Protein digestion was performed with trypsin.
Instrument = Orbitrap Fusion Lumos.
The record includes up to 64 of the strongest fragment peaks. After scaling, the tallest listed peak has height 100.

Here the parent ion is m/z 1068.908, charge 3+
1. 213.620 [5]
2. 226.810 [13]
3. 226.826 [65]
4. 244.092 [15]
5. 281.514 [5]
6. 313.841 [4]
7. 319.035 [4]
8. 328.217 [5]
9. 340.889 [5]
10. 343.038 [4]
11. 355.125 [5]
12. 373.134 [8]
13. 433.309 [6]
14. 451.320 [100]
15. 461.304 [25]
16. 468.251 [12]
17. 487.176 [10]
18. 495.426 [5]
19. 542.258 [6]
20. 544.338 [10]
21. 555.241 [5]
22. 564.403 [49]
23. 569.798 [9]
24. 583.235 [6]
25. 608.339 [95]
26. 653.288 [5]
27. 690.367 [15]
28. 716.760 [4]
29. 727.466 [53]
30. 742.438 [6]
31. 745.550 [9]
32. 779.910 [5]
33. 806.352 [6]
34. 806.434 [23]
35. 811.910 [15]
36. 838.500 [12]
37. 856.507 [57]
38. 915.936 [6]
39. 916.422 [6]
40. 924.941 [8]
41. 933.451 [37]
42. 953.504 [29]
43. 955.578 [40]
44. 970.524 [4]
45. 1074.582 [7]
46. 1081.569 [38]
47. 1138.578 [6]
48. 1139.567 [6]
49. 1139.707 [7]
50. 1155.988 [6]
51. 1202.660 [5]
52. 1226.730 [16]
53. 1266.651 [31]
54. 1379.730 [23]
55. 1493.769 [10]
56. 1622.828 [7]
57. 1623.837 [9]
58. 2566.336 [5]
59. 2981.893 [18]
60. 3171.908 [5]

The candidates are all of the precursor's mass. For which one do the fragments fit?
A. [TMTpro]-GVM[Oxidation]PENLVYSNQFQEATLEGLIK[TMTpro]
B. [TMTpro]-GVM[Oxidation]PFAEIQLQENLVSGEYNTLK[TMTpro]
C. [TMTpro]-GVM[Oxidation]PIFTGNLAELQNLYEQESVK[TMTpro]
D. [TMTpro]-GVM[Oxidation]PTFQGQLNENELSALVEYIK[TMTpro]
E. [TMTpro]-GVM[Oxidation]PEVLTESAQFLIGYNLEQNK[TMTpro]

Answer: D
b and y ions with a match: 4 for A, 4 for B, 3 for C, 17 for D and 3 for E.

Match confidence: 0.99
Assignments: 244.092 internal NE | 355.125 internal ENE-H2O | 373.134 internal ENE | 433.309 a2 | 451.320 y1 | 461.304 b2 | 487.176 internal NENE | 544.338 b3-CH4SO | 564.403 y2 | 608.339 b3 | 727.466 y3 | 742.438 b5-CH4SO | 806.434 b5 | 838.500 y4-H2O | 856.507 y4 | 953.504 b6 | 955.578 y5 | 1074.582 b8-CH4SO | 1081.569 b7 | 1138.578 b8 | 1139.707 y7 | 1226.730 y8 | 1266.651 b9 | 1379.730 b10 | 1493.769 b11 | 1622.828 b12 | 1623.837 b12 13C